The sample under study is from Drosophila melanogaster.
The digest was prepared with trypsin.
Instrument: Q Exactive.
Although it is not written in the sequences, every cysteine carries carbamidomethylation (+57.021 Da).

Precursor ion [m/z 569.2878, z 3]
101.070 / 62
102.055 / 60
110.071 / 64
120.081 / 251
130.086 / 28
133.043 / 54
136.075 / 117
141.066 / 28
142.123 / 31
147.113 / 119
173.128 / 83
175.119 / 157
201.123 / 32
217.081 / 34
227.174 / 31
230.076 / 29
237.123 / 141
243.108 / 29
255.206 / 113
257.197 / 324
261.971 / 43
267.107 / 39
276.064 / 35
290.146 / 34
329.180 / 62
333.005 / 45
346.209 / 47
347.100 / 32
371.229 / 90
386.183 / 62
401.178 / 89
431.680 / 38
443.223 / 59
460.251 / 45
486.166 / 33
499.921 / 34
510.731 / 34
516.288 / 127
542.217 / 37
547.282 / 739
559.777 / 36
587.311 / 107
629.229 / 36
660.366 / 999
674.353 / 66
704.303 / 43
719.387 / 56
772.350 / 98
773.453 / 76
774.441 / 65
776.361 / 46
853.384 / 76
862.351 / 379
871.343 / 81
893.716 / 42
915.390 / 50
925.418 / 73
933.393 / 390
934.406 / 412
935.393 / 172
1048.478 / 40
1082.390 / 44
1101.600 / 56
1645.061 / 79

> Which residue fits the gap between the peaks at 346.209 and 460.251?
The residue mass of asparagine (N) is 114.043, which matches the gap of 114.042.

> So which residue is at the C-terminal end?
Lysine, K.

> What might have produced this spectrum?
KLESECDAILSNQAK
Confidence in the match: 0.99

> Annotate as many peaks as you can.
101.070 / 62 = imm. Q
102.055 / 60 = imm. E
110.071 / 64 = unassigned
120.081 / 251 = unassigned
130.086 / 28 = y1-NH3+
133.043 / 54 = imm. C(cam)
136.075 / 117 = unassigned
141.066 / 28 = unassigned
142.123 / 31 = unassigned
147.113 / 119 = y1+
173.128 / 83 = unassigned
175.119 / 157 = unassigned
201.123 / 32 = y2-NH3+
217.081 / 34 = internal ES
227.174 / 31 = internal IL
230.076 / 29 = unassigned
237.123 / 141 = unassigned
243.108 / 29 = internal NQ
255.206 / 113 = unassigned
257.197 / 324 = unassigned
261.971 / 43 = unassigned
267.107 / 39 = unassigned
276.064 / 35 = internal CD
290.146 / 34 = unassigned
329.180 / 62 = y3-NH3+
333.005 / 45 = unassigned
346.209 / 47 = y3+
347.100 / 32 = internal CDA
371.229 / 90 = b3+
386.183 / 62 = unassigned
401.178 / 89 = internal SNQA
431.680 / 38 = b7++
443.223 / 59 = y4-NH3+
460.251 / 45 = y4+
486.166 / 33 = unassigned
499.921 / 34 = unassigned
510.731 / 34 = unassigned
516.288 / 127 = unassigned
542.217 / 37 = unassigned
547.282 / 739 = y5+
559.777 / 36 = unassigned
587.311 / 107 = unassigned
629.229 / 36 = unassigned
660.366 / 999 = y6+
674.353 / 66 = unassigned
704.303 / 43 = unassigned
719.387 / 56 = unassigned
772.350 / 98 = unassigned
773.453 / 76 = y7+
774.441 / 65 = unassigned
776.361 / 46 = unassigned
853.384 / 76 = unassigned
862.351 / 379 = unassigned
871.343 / 81 = unassigned
893.716 / 42 = unassigned
915.390 / 50 = b8-H2O+
925.418 / 73 = unassigned
933.393 / 390 = b8+
934.406 / 412 = unassigned
935.393 / 172 = unassigned
1048.478 / 40 = unassigned
1082.390 / 44 = unassigned
1101.600 / 56 = unassigned
1645.061 / 79 = unassigned

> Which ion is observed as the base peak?
That's y6+ at m/z 660.366, in other words the last 6 residues (LSNQAK), charge 1+.

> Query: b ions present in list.
b3, b7 and b8.

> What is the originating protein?
IP09524p (Dmel\CG11815, Q9W057), residues 139 to 153.

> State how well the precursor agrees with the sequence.
theoretical_mz=569.2857; error=+3.7 ppm.